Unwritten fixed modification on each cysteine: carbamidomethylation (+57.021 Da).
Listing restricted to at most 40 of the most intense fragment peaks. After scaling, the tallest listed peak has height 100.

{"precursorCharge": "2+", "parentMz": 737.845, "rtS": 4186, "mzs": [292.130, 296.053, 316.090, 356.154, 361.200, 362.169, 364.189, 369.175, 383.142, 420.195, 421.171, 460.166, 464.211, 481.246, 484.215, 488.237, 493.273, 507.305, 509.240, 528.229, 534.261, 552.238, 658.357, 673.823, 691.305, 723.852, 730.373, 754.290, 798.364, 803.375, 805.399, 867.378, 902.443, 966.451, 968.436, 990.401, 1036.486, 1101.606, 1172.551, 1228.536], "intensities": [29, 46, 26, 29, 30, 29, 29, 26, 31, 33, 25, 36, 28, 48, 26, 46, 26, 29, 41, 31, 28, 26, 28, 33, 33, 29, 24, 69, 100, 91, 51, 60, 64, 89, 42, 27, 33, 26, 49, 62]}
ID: VFDFVLSDEEM[Oxidation]K
Match probability: 99%
Molecular formula: C66H99N13O23S
Monoisotopic mass: 1473.6697 Da
Matched intensity: 39%
Backbone bonds with an ion: 6 of 11
Neutral mass: 1473.675 Da
Annotation: y(7)-CH4SO (803.375), y(8) (966.451), y(6) (754.290), y(8)-CH4SO (902.443), y(10) (1228.536), y(7) (867.378), a(4) (481.246), y(4)-CH4SO (488.237), b(4) (509.240), b(3) (362.169), y(4) (552.238)

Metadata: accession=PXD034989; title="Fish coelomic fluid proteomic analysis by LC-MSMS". Enzyme: trypsin. Mass spectrometer: timsTOF Pro.